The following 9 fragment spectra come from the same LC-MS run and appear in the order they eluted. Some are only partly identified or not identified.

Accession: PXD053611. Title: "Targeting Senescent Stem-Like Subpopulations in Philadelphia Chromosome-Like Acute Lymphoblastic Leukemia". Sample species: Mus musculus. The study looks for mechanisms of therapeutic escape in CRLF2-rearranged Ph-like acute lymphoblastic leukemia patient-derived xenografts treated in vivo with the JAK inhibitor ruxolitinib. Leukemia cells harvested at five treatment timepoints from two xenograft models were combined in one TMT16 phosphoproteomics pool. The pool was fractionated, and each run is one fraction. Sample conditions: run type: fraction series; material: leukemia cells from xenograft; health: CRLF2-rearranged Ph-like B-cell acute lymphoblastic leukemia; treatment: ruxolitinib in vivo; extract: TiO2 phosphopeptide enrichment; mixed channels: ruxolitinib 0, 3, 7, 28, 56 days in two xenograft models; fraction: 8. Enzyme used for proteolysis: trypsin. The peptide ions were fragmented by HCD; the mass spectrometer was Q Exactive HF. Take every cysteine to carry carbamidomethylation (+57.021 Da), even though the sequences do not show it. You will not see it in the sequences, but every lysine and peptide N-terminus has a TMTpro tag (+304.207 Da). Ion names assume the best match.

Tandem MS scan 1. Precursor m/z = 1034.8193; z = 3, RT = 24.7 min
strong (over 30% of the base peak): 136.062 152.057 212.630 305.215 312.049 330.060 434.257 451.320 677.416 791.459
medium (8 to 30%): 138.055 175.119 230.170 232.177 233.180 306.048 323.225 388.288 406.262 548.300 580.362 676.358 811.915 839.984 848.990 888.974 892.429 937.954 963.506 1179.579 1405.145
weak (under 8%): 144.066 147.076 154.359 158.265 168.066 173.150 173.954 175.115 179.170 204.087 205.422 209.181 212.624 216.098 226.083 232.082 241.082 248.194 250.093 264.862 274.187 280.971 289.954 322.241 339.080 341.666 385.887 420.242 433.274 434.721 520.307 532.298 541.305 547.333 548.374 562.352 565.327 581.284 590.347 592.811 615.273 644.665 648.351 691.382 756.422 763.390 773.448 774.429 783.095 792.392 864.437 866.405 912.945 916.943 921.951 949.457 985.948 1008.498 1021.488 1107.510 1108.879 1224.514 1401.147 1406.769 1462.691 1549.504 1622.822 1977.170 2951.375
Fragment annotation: y1 = 451.320 | y2 = 580.362 | y3 = 677.416 | y4 = 791.459 | y6 = 963.506 | y8 = 1179.579 | b1 = 434.257 | b2 = 548.300 | b3 = 676.358 | b4 = 763.390 | b5 = 892.429 | b6 = 949.457 | b7²⁺ = 691.382 | y2-H2O = 562.352 | y4-H2O = 773.448 | y4-NH3 = 774.429 | y8-H2O²⁺ = 581.284 | b10-H3PO4 = 1622.822 | b10-H3PO4²⁺ = 811.915 | b12-H3PO4²⁺ = 912.945 | a1 = 406.262 | a2 = 520.307 | a5 = 864.437 | cleaved tag = 305.215
Sequence: ENQSEGKGS(+79.97)DSDSEGDNPEK selected as M+1 (0.90)

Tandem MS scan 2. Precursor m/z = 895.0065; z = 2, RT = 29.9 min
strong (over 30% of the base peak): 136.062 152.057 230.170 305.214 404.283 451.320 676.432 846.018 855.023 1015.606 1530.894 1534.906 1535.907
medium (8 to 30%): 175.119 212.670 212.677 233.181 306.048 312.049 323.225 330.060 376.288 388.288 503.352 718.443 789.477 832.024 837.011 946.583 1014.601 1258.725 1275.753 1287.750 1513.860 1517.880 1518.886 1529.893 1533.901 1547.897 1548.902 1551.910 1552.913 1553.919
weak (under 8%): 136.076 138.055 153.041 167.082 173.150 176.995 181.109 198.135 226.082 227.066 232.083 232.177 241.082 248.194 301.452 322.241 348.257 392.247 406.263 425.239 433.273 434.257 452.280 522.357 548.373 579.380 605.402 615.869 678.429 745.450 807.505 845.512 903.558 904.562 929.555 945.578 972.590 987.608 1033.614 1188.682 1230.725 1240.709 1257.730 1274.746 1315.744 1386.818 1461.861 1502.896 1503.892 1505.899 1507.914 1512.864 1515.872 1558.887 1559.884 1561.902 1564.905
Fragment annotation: y1 = 451.320 | y2 = 522.357 | y3 = 579.380 | y4 = 676.432 | b1 = 404.283 | b2 = 503.352 | b4 = 718.443 | b5 = 789.477 | b6 = 945.578 | y5-H3PO4 = 745.450 | y7-H3PO4 = 972.590 | b7-H3PO4 = 1014.601 | a1 = 376.288 | precursor-H3PO4²⁺ = 845.512 | cleaved tag = 305.214 | precursor-H3PO4²⁺ isotope = 846.018 | b6 isotope = 946.583 | b7-H3PO4 isotope = 1015.606
Sequence: VVTNARS(+79.97)PGAK selected as M+1 (0.99)

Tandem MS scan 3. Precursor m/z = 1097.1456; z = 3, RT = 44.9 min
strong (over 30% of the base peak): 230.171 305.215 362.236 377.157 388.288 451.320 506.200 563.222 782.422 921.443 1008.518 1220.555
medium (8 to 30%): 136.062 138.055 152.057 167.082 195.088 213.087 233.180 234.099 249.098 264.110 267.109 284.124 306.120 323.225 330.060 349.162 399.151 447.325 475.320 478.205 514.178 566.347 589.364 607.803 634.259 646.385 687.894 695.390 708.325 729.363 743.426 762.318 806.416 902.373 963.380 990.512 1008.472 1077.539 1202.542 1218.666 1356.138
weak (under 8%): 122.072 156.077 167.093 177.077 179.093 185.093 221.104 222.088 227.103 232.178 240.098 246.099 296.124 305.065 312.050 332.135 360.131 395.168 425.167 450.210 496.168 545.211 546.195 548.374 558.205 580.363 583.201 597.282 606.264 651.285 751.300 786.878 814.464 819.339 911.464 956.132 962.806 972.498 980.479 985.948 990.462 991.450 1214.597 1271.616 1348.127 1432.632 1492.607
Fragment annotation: y1 = 451.320 | y2 = 566.347 | y3 = 695.390 | y4 = 782.422 | y5 = 911.464 | y6 = 1008.518 | b1 = 362.236 | b2 = 475.320 | b3 = 589.364 | b4 = 646.385 | b5 = 806.416 | b6 = 921.443 | b7 = 1008.472 | b9 = 1220.555 | b11 = 1432.632 | y6-H2O = 990.512 | y7-H3PO4 = 1077.539 | y8-H3PO4 = 1214.597 | y8-H3PO4²⁺ = 607.803 | y9-H3PO4 = 1271.616 | y11-H3PO4²⁺ = 729.363 | y12-H3PO4²⁺ = 786.878 | y16-H3PO4²⁺ = 985.948 | b7-H2O = 990.462 | b7-NH3 = 991.450 | b9-H2O = 1202.542 | a2 = 447.325 | a7 = 980.479 | internal SP-H2O = 167.082 | internal GH-CO = 167.093 | internal SP = 185.093 | internal GH = 195.088 | internal PD = 213.087 | internal PE = 227.103 | internal PDA = 284.124 | internal HS(+79.97) = 305.065 | internal DPDA = 399.151 | internal PDPD = 425.167 | internal PDADD = 514.178 | internal PESED = 558.205 | cleaved tag = 305.215
Sequence: GLNGCDSPDPDADDSVGHS(+79.97)PESEDK selected as M+1 (0.99)

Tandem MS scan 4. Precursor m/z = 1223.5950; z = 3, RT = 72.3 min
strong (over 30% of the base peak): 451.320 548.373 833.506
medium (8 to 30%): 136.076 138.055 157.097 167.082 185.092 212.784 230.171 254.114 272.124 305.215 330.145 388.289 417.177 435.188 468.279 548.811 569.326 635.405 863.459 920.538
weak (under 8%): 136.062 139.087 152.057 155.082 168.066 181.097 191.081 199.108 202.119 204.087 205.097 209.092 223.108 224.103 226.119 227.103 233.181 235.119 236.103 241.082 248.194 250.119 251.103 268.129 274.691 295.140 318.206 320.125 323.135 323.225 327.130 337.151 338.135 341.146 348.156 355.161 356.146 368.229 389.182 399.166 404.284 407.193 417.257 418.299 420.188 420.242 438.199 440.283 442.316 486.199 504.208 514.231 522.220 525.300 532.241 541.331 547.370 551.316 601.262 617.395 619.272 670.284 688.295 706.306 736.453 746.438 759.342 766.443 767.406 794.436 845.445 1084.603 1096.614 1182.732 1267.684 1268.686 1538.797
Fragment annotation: y1 = 451.320 | y2 = 548.373 | y2²⁺ = 274.691 | y3 = 635.405 | y3²⁺ = 318.206 | y4 = 736.453 | y5 = 833.506 | y5²⁺ = 417.257 | y6 = 920.538 | y9 = 1267.684 | y12 = 1538.797 | b1 = 468.279 | b2 = 569.326 | b4 = 794.436 | y3-H2O = 617.395 | b2-H2O = 551.316 | b5-H3PO4 = 863.459 | a1 = 440.283 | a2 = 541.331 | a4 = 766.443 | internal PS-CO = 157.097 | internal PS-H2O = 167.082 | internal TP-H2O = 181.097 | internal PS = 185.092 | internal TP = 199.108 | internal SY-CO = 223.108 | internal PQ = 226.119 | internal SY = 251.103 | internal PSS-H2O = 254.114 | internal PSS = 272.124 | internal SYS-H2O = 320.125 | internal PSY-H2O = 330.145 | internal SYS = 338.135 | internal PSY = 348.156 | internal SPSY = 435.188 | internal PSYSP = 532.241 | internal PSSPSY = 619.272 | imm. Y = 136.076 | cleaved tag = 305.215 | y9 isotope = 1268.686
Sequence: YTPQS(+79.97)PTYTPSSPSYSPSSPSYSPTSPK selected as M+2 (0.55) / YTPQSPTYT(+79.97)PSSPSYSPSSPSYSPTSPK selected as M+2 (0.10) / YTPQSPTYTPSS(+79.97)PSYSPSSPSYSPTSPK selected as M+2 (0.10) / YTPQSPTYTPSSPSYS(+79.97)PSSPSYSPTSPK selected as M+2 (0.05)
Positional isomers that this scan does not fully resolve.

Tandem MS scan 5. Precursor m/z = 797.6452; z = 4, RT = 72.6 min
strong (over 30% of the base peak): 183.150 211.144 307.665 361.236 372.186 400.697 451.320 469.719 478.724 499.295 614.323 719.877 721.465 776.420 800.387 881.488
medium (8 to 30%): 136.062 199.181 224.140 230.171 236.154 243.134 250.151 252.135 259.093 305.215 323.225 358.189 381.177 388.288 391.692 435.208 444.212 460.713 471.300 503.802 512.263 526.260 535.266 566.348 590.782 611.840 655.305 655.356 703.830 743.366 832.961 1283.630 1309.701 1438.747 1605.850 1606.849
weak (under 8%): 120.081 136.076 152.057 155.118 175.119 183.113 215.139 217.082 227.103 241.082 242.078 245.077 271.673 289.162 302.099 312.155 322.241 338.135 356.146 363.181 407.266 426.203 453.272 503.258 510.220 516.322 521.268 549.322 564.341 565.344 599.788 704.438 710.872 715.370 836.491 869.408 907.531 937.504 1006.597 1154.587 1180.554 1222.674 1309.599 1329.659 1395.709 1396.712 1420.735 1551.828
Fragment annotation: y1 = 451.320 | y3 = 721.465 | y3²⁺ = 361.236 | y4 = 836.491 | y5 = 907.531 | y6 = 1006.597 | y6²⁺ = 503.802 | y8 = 1222.674 | y8²⁺ = 611.840 | y9 = 1309.701 | y9²⁺ = 655.356 | y10 = 1438.747 | y10²⁺ = 719.877 | y11 = 1551.828 | y11²⁺ = 776.420 | y12²⁺ = 832.961 | y13²⁺ = 881.488 | b2 = 499.295 | b2²⁺ = 250.151 | b3 = 614.323 | b3²⁺ = 307.665 | b4 = 743.366 | b4²⁺ = 372.186 | b5 = 800.387 | b5²⁺ = 400.697 | b6²⁺ = 444.212 | y3-NH3 = 704.438 | y10-H2O = 1420.735 | y10-H2O²⁺ = 710.872 | y14-NH3²⁺ = 937.504 | b4-H2O²⁺ = 363.181 | b5-H2O²⁺ = 391.692 | b6-H2O = 869.408 | b6-H2O²⁺ = 435.208 | b7-H3PO4²⁺ = 478.724 | b8-H3PO4²⁺ = 535.266 | b9-H3PO4²⁺ = 599.788 | a2 = 471.300 | a4 = 715.370 | internal PL-CO = 183.150 | internal PL = 211.144 | internal LE-CO = 215.139 | internal ES = 217.082 | internal EP = 227.103 | internal EE-H2O = 241.082 | internal LE = 243.134 | internal DE = 245.077 | internal EE = 259.093 | internal DEG = 302.099 | internal EEP-H2O = 338.135 | internal EEP = 356.146 | internal EPLI = 453.272 | cleaved tag = 305.215
Sequence: GHDEGSS(+79.97)LEEPLIESSEVADNRK selected as M+1 (0.50) / GHDEGS(+79.97)SLEEPLIESSEVADNRK selected as M+1 (0.50)
Positional isomers that this scan does not fully resolve.

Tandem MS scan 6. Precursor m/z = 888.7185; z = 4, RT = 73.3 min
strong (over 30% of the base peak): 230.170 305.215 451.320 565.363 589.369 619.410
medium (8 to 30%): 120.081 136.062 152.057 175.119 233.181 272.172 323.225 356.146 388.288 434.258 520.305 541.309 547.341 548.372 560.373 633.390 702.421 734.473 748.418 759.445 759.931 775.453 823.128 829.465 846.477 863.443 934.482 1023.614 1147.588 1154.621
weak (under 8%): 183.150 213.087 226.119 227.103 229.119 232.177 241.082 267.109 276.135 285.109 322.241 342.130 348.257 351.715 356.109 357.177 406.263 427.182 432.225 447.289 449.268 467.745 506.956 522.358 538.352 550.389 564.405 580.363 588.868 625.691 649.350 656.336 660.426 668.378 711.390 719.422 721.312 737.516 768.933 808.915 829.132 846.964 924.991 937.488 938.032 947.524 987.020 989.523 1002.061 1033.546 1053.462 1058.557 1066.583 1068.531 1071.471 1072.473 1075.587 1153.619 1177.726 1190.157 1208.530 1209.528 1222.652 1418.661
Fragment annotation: y1 = 451.320 | y2 = 565.363 | y3 = 702.421 | y3²⁺ = 351.715 | y4 = 759.445 | y5 = 846.477 | y6 = 947.524 | y7 = 1075.587 | y8 = 1222.652 | b1 = 737.516 | b8²⁺ = 808.915 | b11²⁺ = 937.488 | b12²⁺ = 987.020 | y7-NH3 = 1058.557 | b5-H3PO4 = 1177.726 | b5-H3PO4²⁺ = 589.369 | b8-H3PO4²⁺ = 759.931 | b12-H3PO4²⁺ = 938.032 | b13-H3PO4²⁺ = 1002.061 | b14-H3PO4²⁺ = 1066.583 | internal PED = 342.130 | internal VQE = 357.177 | imm. F = 120.081 | cleaved tag = 305.215
Sequence: KRSQS(+79.97)PEDLSGVQEVFQTSGHNK selected as M+1 (0.95)

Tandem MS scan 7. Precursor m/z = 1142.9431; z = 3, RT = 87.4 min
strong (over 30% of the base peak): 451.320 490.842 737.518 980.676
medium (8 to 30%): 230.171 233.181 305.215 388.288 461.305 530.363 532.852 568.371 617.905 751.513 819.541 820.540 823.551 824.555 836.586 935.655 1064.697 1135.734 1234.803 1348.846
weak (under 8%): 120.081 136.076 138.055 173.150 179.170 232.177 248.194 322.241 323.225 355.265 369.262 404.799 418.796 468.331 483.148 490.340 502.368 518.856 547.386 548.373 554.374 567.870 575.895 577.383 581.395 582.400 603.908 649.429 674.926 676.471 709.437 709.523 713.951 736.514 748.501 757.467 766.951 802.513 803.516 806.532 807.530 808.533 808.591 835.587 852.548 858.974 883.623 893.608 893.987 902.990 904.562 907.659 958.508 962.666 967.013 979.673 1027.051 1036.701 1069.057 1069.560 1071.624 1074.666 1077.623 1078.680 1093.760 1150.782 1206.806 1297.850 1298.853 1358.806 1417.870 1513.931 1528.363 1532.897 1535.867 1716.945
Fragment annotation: nothing assigned
Sequence: not identified

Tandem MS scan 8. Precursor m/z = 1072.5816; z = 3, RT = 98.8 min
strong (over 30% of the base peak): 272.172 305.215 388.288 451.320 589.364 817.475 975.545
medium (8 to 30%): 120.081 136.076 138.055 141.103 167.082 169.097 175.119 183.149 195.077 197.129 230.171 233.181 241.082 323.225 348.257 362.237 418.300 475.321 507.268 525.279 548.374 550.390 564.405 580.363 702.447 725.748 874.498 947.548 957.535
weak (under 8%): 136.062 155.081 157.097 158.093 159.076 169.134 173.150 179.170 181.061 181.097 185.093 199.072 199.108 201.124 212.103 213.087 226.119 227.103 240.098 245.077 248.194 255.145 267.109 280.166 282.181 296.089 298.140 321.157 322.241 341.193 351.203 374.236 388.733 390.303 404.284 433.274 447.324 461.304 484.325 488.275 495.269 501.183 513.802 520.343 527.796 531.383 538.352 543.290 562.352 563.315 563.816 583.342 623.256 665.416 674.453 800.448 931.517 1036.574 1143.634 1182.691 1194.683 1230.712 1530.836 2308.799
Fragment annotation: y1 = 175.119 | y2 = 272.172 | y5 = 623.256 | b1 = 362.237 | b2 = 475.321 | b3 = 589.364 | b4 = 702.447 | b5 = 817.475 | b6 = 874.498 | b7 = 975.545 | b9 = 1143.634 | y1-NH3 = 158.093 | y2-NH3 = 255.145 | y3-H3PO4 = 341.193 | y5-H3PO4 = 525.279 | y16-H3PO4²⁺ = 931.517 | b5-NH3 = 800.448 | b7-H2O = 957.535 | a2 = 447.324 | a4 = 674.453 | a7 = 947.548 | internal PAL = 282.181 | internal PALSTL = 583.342 | imm. F = 120.081 | cleaved tag = 305.215
Sequence: GLNLDGTPALSTLGGFSPASKPSS(+79.97)PR (0.50) / GLNLDGTPALSTLGGFS(+79.97)PASKPSSPR (0.25) / GLNLDGTPALS(+79.97)TLGGFSPASKPSSPR (0.10) / GLNLDGTPALST(+79.97)LGGFSPASKPSSPR (0.05)
Positional isomers that this scan does not fully resolve.

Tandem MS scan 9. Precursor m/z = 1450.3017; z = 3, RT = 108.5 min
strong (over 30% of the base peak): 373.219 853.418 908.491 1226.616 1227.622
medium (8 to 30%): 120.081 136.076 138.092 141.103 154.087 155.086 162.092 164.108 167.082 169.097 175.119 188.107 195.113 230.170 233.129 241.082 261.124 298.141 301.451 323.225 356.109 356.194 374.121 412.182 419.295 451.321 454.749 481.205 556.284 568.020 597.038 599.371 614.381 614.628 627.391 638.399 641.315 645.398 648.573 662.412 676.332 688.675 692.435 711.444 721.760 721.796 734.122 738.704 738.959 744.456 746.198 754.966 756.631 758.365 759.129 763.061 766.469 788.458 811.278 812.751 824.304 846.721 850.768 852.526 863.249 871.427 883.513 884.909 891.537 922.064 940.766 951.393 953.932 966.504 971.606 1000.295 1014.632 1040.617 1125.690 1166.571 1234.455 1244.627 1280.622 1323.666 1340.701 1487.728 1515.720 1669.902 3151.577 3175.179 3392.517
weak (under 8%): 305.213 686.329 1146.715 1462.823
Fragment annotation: y1 = 175.119 | y3 = 373.219 | y8 = 951.393 | b5 = 908.491 | b5²⁺ = 454.749 | b7 = 1166.571 | b8 = 1280.622 | b9²⁺ = 676.332 | y3-NH3 = 356.194 | y5-H3PO4 = 556.284 | y8-H3PO4 = 853.418 | y9-H3PO4 = 966.504 | y11-H3PO4 = 1226.616 | internal PAE = 298.141 | internal DEE-H2O = 356.109 | internal DEE = 374.121 | internal PAEN = 412.182 | imm. F = 120.081 | imm. Y = 136.076 | cleaved tag = 305.213 | y11-H3PO4 isotope = 1227.622
Sequence: RANFDEENAYFEDEEEDSSNVDLPYIPAENS(+79.97)PTR selected as M+2 (0.90)